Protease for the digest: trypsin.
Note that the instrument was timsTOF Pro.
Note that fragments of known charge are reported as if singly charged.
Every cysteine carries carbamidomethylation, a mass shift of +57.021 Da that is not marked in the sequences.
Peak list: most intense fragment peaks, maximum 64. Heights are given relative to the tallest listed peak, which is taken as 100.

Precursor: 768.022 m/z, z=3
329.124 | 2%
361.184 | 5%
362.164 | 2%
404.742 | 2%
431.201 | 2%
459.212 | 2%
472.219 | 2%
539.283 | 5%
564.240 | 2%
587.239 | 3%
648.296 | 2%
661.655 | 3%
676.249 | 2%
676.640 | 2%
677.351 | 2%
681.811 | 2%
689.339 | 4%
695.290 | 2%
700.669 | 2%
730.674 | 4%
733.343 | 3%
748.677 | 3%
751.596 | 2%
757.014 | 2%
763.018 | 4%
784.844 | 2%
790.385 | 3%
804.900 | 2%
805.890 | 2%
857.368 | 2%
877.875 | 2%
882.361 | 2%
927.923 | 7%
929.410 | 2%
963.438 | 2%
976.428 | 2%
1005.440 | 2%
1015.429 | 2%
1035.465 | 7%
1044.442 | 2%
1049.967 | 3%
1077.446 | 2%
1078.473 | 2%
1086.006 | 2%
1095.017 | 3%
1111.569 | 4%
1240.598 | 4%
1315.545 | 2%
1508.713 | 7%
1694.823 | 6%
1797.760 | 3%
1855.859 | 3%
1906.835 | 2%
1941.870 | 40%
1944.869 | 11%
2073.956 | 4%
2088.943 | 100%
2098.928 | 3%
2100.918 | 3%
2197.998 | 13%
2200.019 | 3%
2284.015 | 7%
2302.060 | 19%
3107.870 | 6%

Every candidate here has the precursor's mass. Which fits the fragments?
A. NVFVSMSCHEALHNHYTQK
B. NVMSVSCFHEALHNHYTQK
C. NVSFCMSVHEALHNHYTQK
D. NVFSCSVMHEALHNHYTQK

Choice D (NVFSCSVMHEALHNHYTQK). Matched b and y ion counts: 9 for A, 7 for B, 9 for C and 13 for D.

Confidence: 0.99
Fragment annotation: y17+ 2088.943, y16+ 1941.870, precursor+ 2302.060, y15++ 927.923, y12+ 1508.713, y14+ 1694.823, b3+ 361.184, y4+ 539.283, y11++ 689.339, y9+ 1111.569, y10+ 1240.598, b10-H2O++ 587.239, y6+ 790.385, b17-H2O++ 1005.440, b18++ 1078.473, b6+ 695.290, b9-H2O+ 1044.442, b4-NH3+ 431.201, y18-NH3++ 1086.006